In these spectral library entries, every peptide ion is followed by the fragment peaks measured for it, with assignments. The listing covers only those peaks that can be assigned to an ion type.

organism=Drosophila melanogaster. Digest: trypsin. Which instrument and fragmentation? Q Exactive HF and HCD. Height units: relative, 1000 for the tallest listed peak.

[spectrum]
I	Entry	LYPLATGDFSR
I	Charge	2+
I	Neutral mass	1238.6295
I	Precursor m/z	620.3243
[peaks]
(753.353;1000) y7, (183.149;911) int. PL-CO, (136.076;805) immonium Y,
(963.490;577) y9, (120.081;476) immonium F, (249.160;466) a2,
(211.144;434) int. PL, (866.437;400) y8, (682.316;366) y6,
(409.219;280) y3, (175.119;230) y1, (482.249;185) y9 2+,
(581.267;166) y5, (282.181;166) int. PLA, (277.155;111) b2,
(735.343;82) y7-H2O, (185.128;57) int. LA
Chance of being right: 99%

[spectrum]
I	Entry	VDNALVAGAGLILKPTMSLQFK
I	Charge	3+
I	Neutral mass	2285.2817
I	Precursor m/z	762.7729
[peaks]
(129.102;1000) y1-H2O, (120.081;938) immonium F, (951.497;731) y8,
(301.114;445) int. DNA, (329.145;369) b3, (837.984;343) y16 2+,
(299.171;326) int. NAL, (1192.682;299) y10, (400.183;287) b4,
(294.181;268) y2, (101.071;259) immonium Q, (887.524;258) y17 2+,
(1079.594;222) y9, (186.087;220) int. GAG, (215.103;217) b2,
(147.113;212) y1, (802.463;188) y15 2+, (414.199;181) int. DNAL,
(496.236;162) b5-NH3, (1305.765;161) y11, (513.264;148) b5
Chance of being right: 99%

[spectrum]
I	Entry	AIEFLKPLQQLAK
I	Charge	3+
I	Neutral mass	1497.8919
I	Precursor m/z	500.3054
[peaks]
(157.134;1000) a2, (129.102;910) y1-H2O, (797.488;465) y7,
(185.129;451) b2, (201.123;360) y2-NH3, (120.081;245) immonium F,
(249.124;186) int. EF-CO, (277.119;180) int. EF, (147.113;174) y1,
(130.086;117) y1-NH3, (242.186;115) int. LK, (587.352;107) y5,
(218.150;94) y2, (339.204;84) int. PLQ, (925.584;79) y8,
(101.071;70) immonium Q, (580.347;67) int. PLQQL, (463.296;62) y8 2+,
(259.109;49) int. EF-H2O, (331.234;44) y3
Chance of being right: 99%

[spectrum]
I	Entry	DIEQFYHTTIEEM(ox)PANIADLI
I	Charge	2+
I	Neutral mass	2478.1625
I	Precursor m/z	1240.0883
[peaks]
(283.138;1000) int. PAN, (582.285;566) int. PANIAD, (396.222;398) int. PANI,
(1653.700;392) b13, (201.122;340) a2, (1506.664;315) b12,
(300.152;274) int. IAD, (169.096;265) int. PA, (229.117;253) b2,
(228.133;252) int. NI, (1248.585;236) b10, (1377.628;223) b11,
(1034.450;211) b8, (200.138;206) int. NI-CO, (1117.490;195) b9-H2O,
(414.194;193) int. NIAD, (388.115;180) int. EEM(ox)-H2O, (1135.501;174) b9,
(120.080;166) immonium F, (933.405;165) b7, (633.284;159) b5,
(826.466;149) y8, (141.101;139) int. PA-CO, (1589.704;138) b13-CH4SO,
(406.125;133) int. EEM(ox), (467.261;124) int. PANIA, (486.218;121) b4,
(245.185;116) y2, (258.106;111) int. EQ, (1024.969;106) b17 2+
Chance of being right: 99%

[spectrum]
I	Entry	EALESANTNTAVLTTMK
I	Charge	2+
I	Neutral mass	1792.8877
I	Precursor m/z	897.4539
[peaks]
(201.087;1000) b2, (593.333;539) y5, (480.249;449) y4,
(243.134;404) int. LE, (1351.690;394) y13, (1193.620;371) y11,
(314.171;330) b3, (296.161;322) b3-H2O, (173.092;284) a2,
(102.055;251) a1, (379.201;248) y3, (1079.578;245) y10,
(978.532;227) y9, (692.401;226) y6, (1264.658;225) y12,
(763.439;188) y7, (183.076;184) b2-H2O, (864.488;173) y8,
(147.113;153) y1, (278.153;146) y2, (1176.599;143) y11-NH3,
(215.139;130) int. LT, (199.071;127) int. ES-H2O, (1480.734;121) y14,
(1334.669;110) y13-NH3, (330.166;109) int. LES, (185.129;108) int. AL,
(129.102;103) y1-H2O, (217.082;100) int. ES, (425.204;97) b4-H2O,
(443.214;96) b4, (216.098;93) int. NT, (312.157;86) int. LES-H2O,
(157.133;81) int. AL-CO
Chance of being right: 99%